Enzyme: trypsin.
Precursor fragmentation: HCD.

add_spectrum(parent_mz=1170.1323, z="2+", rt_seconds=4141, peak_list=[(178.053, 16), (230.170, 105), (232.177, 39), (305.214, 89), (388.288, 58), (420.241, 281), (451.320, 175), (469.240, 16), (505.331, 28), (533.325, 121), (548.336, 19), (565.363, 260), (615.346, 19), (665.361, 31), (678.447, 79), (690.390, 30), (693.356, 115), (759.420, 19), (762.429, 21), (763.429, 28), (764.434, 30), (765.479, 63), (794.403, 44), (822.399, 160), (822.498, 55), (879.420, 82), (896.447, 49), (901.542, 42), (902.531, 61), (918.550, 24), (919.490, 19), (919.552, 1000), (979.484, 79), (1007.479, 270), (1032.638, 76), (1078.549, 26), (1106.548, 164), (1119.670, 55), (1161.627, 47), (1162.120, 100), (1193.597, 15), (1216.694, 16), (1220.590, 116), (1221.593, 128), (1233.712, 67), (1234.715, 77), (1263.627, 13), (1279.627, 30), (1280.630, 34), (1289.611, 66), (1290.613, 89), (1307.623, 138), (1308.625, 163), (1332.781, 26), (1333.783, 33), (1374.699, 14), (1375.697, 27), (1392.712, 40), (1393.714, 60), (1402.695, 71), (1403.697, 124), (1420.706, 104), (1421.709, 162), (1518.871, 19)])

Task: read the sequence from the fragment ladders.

Precursor record: m/z 1170.1323 | charge 2+ | neutral mass 2338.250 Da.

y series from the C-terminal end, starting value H2O + H+ (19.018):
y1 451.320: +432.302 = K(+304.21)
y2 565.363: +114.043 = N
y3 678.447: +113.084 = L/I
y4 765.479: +87.032 = S
y5 822.498: +57.019 = G
y6 919.552: +97.054 = P
y7 1032.638: +113.086 = L/I
y8 1119.670: +87.032 = S
y9 1233.712: +114.042 = N
y10 1332.781: +99.069 = V
Taking the last y ion from MH+ leaves 1006.48 = a gap, left open

b series | from N-terminus | start H+ (1.007):
b1 420.241: +419.234 = D with the terminal +304.21
b2 533.325: +113.084 = L/I
b3 693.356: +160.031 = C(+57.02)
b4 822.399: +129.043 = E
b5 879.420: +57.021 = G
b6 1007.479: +128.059 = Q
b7 1106.548: +99.069 = V
b8 1220.590: +114.042 = N
b9 1307.623: +87.033 = S
b10 1420.706: +113.083 = L/I

It matches [+304.2071]-DIC[+57.0215]EGQVNSLPGSINK[+304.2071], which is 2338.245 Da by calculation. The steps do not tell L from I, so the letters chosen there are not shown by the ladders.

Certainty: 99%
Labelled peaks: y1 (451.320), y2 (565.363), y3 (678.447), y4 (765.479), y5 (822.498), y6 (919.552), y7 (1032.638), y8 (1119.670), y9 (1233.712), y10 (1332.781), b1 (420.241), b2 (533.325), b3 (693.356), b4 (822.399), b5 (879.420), b6 (1007.479), b7 (1106.548), b8 (1220.590), b9 (1307.623), b10 (1420.706), y2-NH3 (548.336), y6-H2O (901.542), y6-NH3 (902.531), y9-NH3 (1216.694), b9-H2O (1289.611), b10-H2O (1402.695), a2 (505.331), a3 (665.361), a4 (794.403), a6 (979.484), a7 (1078.549), a9 (1279.627), a10 (1392.712), p-NH3++ (1161.627), int(PGSIN) (469.240), whole tag (305.214), p-NH3++ isotope (1162.120), b8 isotope (1221.593), y9 isotope (1234.715), a9 isotope (1280.630), b9-H2O isotope (1290.613), b9 isotope (1308.625), y10 isotope (1333.783), a10 isotope (1393.714), b10 isotope (1421.709)